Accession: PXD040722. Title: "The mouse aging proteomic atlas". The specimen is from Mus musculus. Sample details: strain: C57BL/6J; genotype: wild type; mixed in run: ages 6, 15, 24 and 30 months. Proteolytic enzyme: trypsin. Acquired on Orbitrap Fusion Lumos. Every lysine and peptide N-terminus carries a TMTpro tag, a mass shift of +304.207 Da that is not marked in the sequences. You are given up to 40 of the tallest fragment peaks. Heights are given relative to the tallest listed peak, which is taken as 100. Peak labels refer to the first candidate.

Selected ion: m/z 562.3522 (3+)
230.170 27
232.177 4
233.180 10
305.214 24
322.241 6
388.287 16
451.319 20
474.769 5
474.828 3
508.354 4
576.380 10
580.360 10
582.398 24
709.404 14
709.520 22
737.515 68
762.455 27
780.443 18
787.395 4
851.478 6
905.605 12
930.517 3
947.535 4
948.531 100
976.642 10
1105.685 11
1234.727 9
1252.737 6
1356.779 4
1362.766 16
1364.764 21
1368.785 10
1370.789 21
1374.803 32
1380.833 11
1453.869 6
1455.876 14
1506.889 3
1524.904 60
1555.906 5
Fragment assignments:
451.319,y1 +K
580.360,y2 +E
709.404,y3 +E
780.443,y4 +A
851.478,y5 +A
948.531,y6 +P
474.769,y6^2
737.515,b1 +K
905.605,b3 +PA
976.642,b4 +A
1105.685,b5 +E
1234.727,b6 +E
930.517,y6-H2O
709.520,a1
305.214,intact tag
Proposed peptide: KPAAEEK
Chance of being right: 99%
Theoretical neutral mass: 1684.0341 Da
Precursor error: +0.4 ppm
Explained intensity: 49%
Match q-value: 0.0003
Protein: MOB kinase activator 2 (Mob2, Q8VI63)
Position in protein: 16-22
Protein's organism: Mus musculus
Neutral mass: 1684.035 Da
Order not shown by the fragments: none